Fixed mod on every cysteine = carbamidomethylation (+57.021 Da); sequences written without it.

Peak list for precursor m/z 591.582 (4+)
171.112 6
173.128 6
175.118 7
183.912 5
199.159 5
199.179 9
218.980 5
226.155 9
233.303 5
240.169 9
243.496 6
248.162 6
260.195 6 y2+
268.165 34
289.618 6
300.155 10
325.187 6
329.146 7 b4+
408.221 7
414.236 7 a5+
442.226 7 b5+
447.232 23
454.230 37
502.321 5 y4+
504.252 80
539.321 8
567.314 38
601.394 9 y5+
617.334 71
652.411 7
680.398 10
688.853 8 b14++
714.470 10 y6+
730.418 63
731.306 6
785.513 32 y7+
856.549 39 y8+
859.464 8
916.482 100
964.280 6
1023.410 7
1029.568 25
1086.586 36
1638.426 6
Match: AAEGIAPKPLDANQMAALVELLK - good
PTMs: none
Chemical formula: C105H179N27O32S
Calculated mass: 2362.2930 Da
Share of listed intensity explained: 16%
Bond coverage: 9 of 22
Protein: Aconitate hydratase B (acnB, P36683)
Protein positions: 13-35
Species: Escherichia coli
Observed mass: 2362.299 Da

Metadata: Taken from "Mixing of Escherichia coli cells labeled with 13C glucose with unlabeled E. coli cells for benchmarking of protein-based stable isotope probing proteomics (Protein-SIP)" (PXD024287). Organism of origin: Escherichia coli. Experimental condition: strain: K-12; material: cell pellet; medium: M9 minimal medium with glucose. Digestion of the proteins employed trypsin. The instrument in this experiment was Q Exactive Plus; ions were fragmented by HCD.